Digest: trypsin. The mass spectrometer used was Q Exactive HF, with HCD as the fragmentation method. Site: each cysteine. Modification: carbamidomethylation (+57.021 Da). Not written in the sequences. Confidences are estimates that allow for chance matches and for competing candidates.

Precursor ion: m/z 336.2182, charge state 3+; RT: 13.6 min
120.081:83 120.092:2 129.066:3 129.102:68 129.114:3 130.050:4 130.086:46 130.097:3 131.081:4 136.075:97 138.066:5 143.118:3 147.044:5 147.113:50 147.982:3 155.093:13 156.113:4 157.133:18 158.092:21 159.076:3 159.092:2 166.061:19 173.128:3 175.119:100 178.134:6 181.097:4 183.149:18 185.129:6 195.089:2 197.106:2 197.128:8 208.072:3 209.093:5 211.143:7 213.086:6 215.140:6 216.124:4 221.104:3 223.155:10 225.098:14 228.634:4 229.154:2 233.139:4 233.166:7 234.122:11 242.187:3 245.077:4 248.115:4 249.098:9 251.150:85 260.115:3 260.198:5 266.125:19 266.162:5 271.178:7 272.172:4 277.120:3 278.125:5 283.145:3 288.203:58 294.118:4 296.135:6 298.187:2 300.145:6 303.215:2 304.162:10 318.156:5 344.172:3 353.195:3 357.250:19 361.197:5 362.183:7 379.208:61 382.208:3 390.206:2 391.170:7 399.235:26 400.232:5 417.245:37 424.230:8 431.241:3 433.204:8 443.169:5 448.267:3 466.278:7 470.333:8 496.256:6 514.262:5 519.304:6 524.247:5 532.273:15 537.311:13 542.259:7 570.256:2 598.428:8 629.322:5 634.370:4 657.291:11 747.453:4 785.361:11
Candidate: LASHKLPIK - good
Error: -0.7 ppm
Bonds covered: 6 of 8
Neutral mass: 1005.633 Da
Order not fixed by the main ion series: L1-A2, S3-H4
Interpreted peaks:
mz,ion
129.102,y1-18
147.113,y1
130.086,y1-17
357.250,y3
157.133,a2
537.311,b5
470.333,y4
598.428,y5
185.129,b2
519.304,b5-18
260.198,y2
747.453,b7
242.187,y2-18